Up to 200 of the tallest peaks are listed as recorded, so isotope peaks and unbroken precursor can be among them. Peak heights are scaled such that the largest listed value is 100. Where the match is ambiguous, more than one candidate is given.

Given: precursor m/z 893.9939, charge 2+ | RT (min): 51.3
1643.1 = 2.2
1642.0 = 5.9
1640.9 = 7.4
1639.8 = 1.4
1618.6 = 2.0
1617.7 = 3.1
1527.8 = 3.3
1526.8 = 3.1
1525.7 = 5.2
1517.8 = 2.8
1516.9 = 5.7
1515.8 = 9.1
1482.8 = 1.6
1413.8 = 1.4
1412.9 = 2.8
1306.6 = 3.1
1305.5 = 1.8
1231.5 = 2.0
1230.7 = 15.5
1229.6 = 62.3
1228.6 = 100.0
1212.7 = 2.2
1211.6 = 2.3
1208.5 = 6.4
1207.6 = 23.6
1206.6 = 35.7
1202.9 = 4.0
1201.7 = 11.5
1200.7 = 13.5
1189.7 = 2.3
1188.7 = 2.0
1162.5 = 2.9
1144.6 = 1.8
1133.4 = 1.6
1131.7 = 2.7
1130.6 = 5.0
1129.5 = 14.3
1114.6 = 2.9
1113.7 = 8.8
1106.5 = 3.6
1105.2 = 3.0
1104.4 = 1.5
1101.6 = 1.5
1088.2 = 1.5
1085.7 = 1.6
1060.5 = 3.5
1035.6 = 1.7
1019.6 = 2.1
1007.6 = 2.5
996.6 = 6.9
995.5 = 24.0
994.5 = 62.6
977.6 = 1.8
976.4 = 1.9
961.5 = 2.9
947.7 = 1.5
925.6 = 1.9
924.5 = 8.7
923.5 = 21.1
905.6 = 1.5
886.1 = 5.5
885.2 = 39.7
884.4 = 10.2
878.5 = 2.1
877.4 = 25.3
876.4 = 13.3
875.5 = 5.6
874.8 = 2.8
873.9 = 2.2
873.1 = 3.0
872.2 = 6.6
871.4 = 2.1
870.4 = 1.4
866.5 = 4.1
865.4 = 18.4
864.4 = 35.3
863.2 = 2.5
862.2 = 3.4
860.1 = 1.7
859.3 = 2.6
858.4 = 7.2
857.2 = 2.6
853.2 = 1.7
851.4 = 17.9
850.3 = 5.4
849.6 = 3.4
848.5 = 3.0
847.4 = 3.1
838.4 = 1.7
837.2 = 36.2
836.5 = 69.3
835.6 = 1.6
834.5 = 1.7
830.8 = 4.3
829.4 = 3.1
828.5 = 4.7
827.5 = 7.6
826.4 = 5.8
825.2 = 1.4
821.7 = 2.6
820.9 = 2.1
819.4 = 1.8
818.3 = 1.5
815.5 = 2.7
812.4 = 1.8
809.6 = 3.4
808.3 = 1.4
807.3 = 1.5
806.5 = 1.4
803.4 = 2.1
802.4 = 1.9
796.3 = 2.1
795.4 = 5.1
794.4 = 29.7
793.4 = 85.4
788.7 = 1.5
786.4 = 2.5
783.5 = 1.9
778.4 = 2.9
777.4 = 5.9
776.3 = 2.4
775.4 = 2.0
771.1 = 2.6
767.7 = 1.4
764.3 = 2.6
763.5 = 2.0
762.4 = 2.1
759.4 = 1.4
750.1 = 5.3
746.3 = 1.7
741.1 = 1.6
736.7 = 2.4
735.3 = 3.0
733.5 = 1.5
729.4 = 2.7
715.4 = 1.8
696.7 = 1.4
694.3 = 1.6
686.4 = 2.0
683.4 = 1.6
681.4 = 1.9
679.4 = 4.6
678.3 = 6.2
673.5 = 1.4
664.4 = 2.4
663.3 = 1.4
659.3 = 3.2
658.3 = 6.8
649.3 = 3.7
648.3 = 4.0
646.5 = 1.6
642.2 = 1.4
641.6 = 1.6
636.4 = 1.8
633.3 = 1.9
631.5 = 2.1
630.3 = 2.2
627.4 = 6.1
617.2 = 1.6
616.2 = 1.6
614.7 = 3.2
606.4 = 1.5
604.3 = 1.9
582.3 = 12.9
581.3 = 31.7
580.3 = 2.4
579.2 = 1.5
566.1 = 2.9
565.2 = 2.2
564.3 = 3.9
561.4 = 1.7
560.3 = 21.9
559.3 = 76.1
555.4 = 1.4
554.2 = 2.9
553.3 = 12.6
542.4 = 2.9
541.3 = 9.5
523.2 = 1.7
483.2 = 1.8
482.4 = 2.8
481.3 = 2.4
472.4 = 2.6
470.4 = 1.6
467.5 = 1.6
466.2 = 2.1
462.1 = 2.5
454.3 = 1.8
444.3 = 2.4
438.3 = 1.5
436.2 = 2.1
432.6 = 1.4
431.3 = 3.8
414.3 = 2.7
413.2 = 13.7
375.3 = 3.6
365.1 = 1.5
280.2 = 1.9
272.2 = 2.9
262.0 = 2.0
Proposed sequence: DRPLVPDAPPAVPSLDK
Estimated probability: 99%
Modifications: none
Formula: C80H131N21O25
Share of listed intensity explained: 63%
Cleavages seen: 13 of 16
Protein's organism: Acidithiobacillus caldus
Order taken from the database: P3-V5, P13-S14
Peak identities: 272.2 is b2 | 541.3 is y5-H2O | 542.4 is y5-H2O iso1 | 553.3 is a5 | 559.3 is y5 | 560.3 is y5 iso1 | 564.3 is b5-NH3 | 581.3 is b5 | 582.3 is b5 iso1 | 658.3 is y6 | 659.3 is y6 iso1 | 678.3 is b6 | 729.4 is y7 | 775.4 is b7-H2O | 776.3 is b7-NH3 | 793.4 is b7 | 794.4 is b7 iso1 | 826.4 is y8 | 836.5 is y16++ | 847.4 is b8-NH3 | 864.4 is b8 | 865.4 is b8 iso1 | 885.2 is precursor-H2O++ | 923.5 is y9 | 924.5 is y9 iso1 | 961.5 is b9 | 994.5 is y10 | 995.5 is y10 iso1 | 1129.5 is b11 | 1130.6 is b11 iso1 | 1200.7 is a12 | 1206.6 is y12 | 1207.6 is y12 iso1 | 1211.6 is b12-NH3 | 1212.7 is b12-NH3 iso1 | 1228.6 is b12 | 1229.6 is b12 iso1 | 1412.9 is b14 | 1413.8 is b14 iso1 | 1515.8 is y15 | 1516.9 is y15 iso1 | 1525.7 is b15 | 1526.8 is b15 iso1 | 1640.9 is b16 | 1642.0 is b16 iso1

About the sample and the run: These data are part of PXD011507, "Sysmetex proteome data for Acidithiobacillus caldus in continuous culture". Material from Acidithiobacillus caldus was analysed. Sample details: strain: DSM 8584; genome: GCF_000175575.2; setting: axenic continuous culture, 38 °C; medium: Mackintosh basal salt medium with 5 mM potassium tetrathionate, pH 2.0. The protein sample was treated with trypsin for digestion. Fragmentation was carried out by CID, with LTQ Orbitrap Elite as the instrument. MS2 resolution: low (0.5 m/z tolerance).